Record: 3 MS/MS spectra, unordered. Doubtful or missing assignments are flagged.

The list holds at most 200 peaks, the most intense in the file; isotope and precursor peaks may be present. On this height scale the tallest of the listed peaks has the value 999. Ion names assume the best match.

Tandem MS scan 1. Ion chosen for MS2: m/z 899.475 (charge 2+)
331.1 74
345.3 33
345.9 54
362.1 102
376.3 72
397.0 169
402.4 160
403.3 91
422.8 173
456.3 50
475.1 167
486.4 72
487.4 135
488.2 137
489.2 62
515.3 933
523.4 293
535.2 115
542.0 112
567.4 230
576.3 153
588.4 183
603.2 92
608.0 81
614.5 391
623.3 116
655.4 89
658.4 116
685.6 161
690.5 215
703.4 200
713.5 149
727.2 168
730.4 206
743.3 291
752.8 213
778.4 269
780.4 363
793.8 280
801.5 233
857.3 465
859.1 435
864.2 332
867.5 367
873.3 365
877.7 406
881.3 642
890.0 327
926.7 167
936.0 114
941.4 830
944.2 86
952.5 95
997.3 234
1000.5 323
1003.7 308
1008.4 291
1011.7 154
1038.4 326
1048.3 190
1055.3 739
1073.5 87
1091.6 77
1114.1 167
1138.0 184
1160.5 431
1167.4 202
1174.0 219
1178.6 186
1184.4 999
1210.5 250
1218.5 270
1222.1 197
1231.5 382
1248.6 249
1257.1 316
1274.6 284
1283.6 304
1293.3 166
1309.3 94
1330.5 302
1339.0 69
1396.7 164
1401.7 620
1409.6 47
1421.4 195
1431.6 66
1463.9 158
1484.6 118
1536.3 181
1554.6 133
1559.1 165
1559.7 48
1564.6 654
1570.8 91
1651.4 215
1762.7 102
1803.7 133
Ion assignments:
397.0: y3
402.4: b3
422.8: y8^2
515.3: b4
567.4: y5
614.5: b5
730.4: y6
743.3: b6
780.4: y14^2
857.3: b7
890.0: p-18^2
941.4: y9
1055.3: y10
1167.4: y11-17
1184.4: y11
1231.5: b11
1283.6: y12
1330.5: b12
1396.7: y13
1401.7: b13
1559.7: y14
1564.6: b14
Hits:
1. (+26)-LVYLVENPGGYVAYSK	90%

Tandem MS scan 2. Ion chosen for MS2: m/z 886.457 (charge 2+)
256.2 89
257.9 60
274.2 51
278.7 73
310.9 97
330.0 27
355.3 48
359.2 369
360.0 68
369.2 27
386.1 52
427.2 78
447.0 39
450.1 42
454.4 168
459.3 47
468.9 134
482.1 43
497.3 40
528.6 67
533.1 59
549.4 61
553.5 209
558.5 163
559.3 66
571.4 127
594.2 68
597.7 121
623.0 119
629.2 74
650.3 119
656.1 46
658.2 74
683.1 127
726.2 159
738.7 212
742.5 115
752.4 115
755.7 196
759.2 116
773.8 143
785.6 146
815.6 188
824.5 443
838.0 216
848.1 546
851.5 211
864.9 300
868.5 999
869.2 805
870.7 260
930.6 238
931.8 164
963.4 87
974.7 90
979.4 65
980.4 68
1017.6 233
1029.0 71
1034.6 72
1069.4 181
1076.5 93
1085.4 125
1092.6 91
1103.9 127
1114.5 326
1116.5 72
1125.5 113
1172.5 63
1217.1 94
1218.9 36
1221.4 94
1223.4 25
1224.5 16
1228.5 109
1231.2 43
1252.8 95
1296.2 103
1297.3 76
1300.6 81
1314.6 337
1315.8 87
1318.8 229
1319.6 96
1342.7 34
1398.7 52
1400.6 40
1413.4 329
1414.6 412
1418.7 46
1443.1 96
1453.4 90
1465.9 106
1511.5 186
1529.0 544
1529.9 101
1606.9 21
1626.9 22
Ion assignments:
355.3: b3
359.2: y3
360.0: y3+i
454.4: b4
658.2: y6
726.2: b7-17
773.8: y15^2
824.5: b8-18
930.6: y9
1114.5: b11
1116.5: y11
1314.6: b13
1315.8: b13+i
1318.8: y13
1400.6: y14-17
1529.0: b15
1529.9: b15+i
Hits:
1. (+26)-LSQVSDSVSGQTVVDPK	85%

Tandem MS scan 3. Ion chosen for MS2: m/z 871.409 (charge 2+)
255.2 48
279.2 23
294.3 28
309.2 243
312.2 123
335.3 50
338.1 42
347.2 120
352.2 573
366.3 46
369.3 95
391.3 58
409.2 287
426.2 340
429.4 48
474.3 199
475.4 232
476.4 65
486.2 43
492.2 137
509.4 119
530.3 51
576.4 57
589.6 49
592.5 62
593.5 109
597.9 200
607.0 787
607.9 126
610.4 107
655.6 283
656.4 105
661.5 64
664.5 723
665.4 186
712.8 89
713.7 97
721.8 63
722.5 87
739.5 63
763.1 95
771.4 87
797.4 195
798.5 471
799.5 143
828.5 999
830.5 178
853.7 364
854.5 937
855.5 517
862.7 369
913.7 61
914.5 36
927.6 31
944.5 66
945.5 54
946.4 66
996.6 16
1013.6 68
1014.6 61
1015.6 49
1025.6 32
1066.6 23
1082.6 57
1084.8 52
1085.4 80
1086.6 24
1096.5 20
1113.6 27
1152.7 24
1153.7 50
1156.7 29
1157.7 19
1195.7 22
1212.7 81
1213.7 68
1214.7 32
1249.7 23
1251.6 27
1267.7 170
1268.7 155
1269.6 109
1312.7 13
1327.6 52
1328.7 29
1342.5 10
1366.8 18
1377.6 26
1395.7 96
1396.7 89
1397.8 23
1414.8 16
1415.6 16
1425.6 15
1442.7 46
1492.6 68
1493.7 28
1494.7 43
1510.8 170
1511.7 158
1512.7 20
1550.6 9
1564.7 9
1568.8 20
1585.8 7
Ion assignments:
347.2: y3
475.4: y4
476.4: y4+i
661.5: y6
664.5: y13^2
771.4: y15^2
798.5: y7
799.5: y7+i
862.7: p-18^2
927.6: b10-17
944.5: b10
996.6: y9-18
1085.4: y10
1086.6: y10+i
1152.7: b12
1156.7: y11
1157.7: y11+i
1195.7: y12-18
1249.7: b13-18
1267.7: b13
1268.7: b13+i
1327.6: y13
1328.7: y13+i
1377.6: b14-18
1395.7: b14
1396.7: b14+i
1442.7: y14
1510.8: b15
1511.7: b15+i
Hits:
1. SLVDNGAATDHADKN(deam)GR	50%
2. SLVDN(deam)GAATDHADKNGR	45%

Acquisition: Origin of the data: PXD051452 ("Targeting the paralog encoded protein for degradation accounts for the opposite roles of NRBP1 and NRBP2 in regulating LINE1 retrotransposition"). Species: Homo sapiens. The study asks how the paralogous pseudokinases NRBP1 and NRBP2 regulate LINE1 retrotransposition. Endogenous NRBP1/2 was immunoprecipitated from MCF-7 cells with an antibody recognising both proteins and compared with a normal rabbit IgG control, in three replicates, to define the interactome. Peptides were generated by digestion with trypsin. Fragment tolerance: 0.5 m/z.